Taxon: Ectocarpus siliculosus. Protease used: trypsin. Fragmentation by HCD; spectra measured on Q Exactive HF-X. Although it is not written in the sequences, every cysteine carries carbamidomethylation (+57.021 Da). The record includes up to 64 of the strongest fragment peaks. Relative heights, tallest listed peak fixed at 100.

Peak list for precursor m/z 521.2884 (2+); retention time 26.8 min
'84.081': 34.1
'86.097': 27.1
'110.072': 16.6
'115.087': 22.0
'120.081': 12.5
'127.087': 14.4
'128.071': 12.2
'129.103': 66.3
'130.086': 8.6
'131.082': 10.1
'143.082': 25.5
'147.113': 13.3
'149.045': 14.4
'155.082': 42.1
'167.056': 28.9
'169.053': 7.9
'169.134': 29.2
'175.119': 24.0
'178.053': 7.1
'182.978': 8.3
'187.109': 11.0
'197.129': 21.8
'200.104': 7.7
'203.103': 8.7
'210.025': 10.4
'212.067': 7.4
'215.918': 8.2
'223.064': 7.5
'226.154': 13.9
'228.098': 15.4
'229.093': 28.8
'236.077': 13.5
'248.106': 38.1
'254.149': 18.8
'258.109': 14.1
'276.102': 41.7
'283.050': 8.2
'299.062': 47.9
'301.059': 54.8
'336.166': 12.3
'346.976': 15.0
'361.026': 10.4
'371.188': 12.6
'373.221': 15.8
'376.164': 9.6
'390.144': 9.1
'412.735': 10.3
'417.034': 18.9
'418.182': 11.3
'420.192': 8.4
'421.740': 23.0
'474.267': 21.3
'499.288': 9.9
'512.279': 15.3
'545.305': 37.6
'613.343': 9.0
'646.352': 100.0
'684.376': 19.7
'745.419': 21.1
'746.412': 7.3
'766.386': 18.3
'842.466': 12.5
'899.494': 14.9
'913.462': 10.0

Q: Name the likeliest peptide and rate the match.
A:
#1 AAGPVTATPTR | secure

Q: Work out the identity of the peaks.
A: y(1) +R 175.119, y(3) +PT 373.221, y(4) +T 474.267, y(5) +A 545.305, y(6) +T 646.352, y(7) +V 745.419, y(8) +P 842.466, y(8)^2 421.740, y(9) +G 899.494, b(2) +AA 143.082, b(3) +G 200.104, y(8)-18^2 412.735, a(2) 115.087, precursor-18^2 512.279, internal GPV 254.149